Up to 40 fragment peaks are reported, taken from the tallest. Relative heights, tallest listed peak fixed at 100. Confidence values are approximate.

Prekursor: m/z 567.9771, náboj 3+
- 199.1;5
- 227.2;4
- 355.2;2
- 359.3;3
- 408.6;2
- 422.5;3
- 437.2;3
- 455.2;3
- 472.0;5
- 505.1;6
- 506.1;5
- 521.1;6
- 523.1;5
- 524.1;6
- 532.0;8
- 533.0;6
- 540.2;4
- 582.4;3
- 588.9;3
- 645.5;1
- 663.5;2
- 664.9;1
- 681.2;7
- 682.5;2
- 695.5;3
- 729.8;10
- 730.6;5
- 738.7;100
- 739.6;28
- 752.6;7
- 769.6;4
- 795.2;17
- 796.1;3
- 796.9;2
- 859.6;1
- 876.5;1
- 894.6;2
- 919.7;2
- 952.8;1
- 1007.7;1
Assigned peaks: y5 582.4; y6 +L 695.5; y11²⁺ 588.9; y13²⁺ +AI 681.2; y14²⁺ +D 738.7; y15²⁺ +I 795.2; b2 +II 227.2; b9 894.6; b10 +L 1007.7; y14-H2O²⁺ 729.8; b15-H2O²⁺ 769.6
Hits:
* IIDAIHSGSLLNASYK (secure)
Modified residues: none
Elemental formula: C76H124N20O24
Observed mass: 1700.909 Da

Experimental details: Sample origin: Populus tremula x Populus alba. Sample conditions: strain: INRA 717-1B4; material: leaf; extract: chitin bead affinity pull-down, SDS-PAGE gel slice in-gel tryptic digest. The proteins had been digested by trypsin. The mass spectrometer was LTQ Orbitrap Velos. Fragment masses are of low resolution, good to about 0.5 m/z.